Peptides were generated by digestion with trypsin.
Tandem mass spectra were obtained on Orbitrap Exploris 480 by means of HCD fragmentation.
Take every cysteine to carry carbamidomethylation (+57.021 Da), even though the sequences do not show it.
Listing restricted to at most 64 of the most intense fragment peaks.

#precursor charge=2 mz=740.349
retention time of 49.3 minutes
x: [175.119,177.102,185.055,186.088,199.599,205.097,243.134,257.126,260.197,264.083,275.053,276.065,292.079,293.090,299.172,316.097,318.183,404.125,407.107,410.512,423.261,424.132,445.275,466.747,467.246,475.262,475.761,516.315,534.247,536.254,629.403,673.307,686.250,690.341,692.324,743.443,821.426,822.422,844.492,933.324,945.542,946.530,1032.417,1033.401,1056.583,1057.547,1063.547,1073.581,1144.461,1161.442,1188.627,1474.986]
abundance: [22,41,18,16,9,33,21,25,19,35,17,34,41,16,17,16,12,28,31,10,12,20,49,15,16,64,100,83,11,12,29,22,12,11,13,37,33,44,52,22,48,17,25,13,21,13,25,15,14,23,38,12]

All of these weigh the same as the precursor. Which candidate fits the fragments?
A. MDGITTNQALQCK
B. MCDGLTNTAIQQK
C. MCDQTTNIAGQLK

It's C: MCDQTTNIAGQLK. For the b and y ions, the match counts are 0 for A, 5 for B and 11 for C.

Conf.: 99%
Ion assignments: int(AGQ) = 257.13, y2 = 260.20, a2 = 264.08, b2 = 292.08, int(NIA) = 299.17, int(CDQ) = 404.13, b3 = 407.11, y4 = 445.28, y5 = 516.32, y6 = 629.40, y7 = 743.44, y8 = 844.49, y9 = 945.54, y10-NH3 = 1056.58, y10 = 1073.58, y11 = 1188.63